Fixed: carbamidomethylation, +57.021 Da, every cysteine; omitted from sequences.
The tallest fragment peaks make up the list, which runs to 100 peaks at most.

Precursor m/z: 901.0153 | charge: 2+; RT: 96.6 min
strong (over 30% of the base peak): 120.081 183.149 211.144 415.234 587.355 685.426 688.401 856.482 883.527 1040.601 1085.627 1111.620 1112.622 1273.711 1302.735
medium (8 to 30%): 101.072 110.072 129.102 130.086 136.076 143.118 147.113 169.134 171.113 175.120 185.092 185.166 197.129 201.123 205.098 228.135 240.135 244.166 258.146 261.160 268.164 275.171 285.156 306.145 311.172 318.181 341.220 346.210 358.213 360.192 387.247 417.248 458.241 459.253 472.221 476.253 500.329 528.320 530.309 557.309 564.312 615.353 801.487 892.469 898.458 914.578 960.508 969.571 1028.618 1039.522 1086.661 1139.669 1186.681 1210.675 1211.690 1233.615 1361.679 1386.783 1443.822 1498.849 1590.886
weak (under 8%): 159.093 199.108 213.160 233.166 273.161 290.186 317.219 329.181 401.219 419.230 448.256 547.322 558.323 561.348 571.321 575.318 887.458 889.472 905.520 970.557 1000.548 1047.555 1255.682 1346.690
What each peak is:
m/z 120.081: imm. F
m/z 129.102: y1-18
m/z 130.086: y1-17
m/z 143.118: internal GI-28
m/z 147.113: y1
m/z 171.113: internal GI
m/z 183.149: a2
m/z 201.123: y2-17
m/z 205.098: internal FG
m/z 211.144: b2
m/z 228.135: internal NL
m/z 233.166: internal LF-28
m/z 258.146: y3-17
m/z 261.160: internal LF
m/z 275.171: y3
m/z 285.156: internal GNL
m/z 318.181: internal LFG
m/z 329.181: y4-17
m/z 341.220: internal NLI
m/z 346.210: y4
m/z 358.213: b3
m/z 415.234: b4
m/z 417.248: y5
m/z 528.320: b5
m/z 587.355: y7
m/z 615.353: b6
m/z 688.401: y8
m/z 801.487: y9
m/z 887.458: b9
m/z 914.578: y10
m/z 1000.548: b10
m/z 1028.618: y11
m/z 1085.627: y12
m/z 1186.681: y13
m/z 1273.711: y14
m/z 1386.783: y15
m/z 1443.822: y16
m/z 1590.886: y17
Candidate peptides:
1) PLFGISTGNLITGLAAGAK [99%]
Chemical formula: C82H137N21O24
Calculated mass: 1800.0145 Da
Precursor mass error: +0.8 ppm
Backbone bonds with an ion: 15 of 18
Organism: Homo sapiens
Stretches of unproven order: P1-L2, G13-L14, G17-A18
Probable co-eluting peptide: TTTPVYVALGIFVQHR (2+, m/z 901.50): y1 175.120, y7 856.482, y8 969.571, y9 1040.601, y10 1139.669, y11 1302.735, y13 1498.849

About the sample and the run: organism=Homo sapiens. The sample: material: liver tissue; method: LC-MS/MS, Q Exactive HF. The data were collected using HCD fragmentation.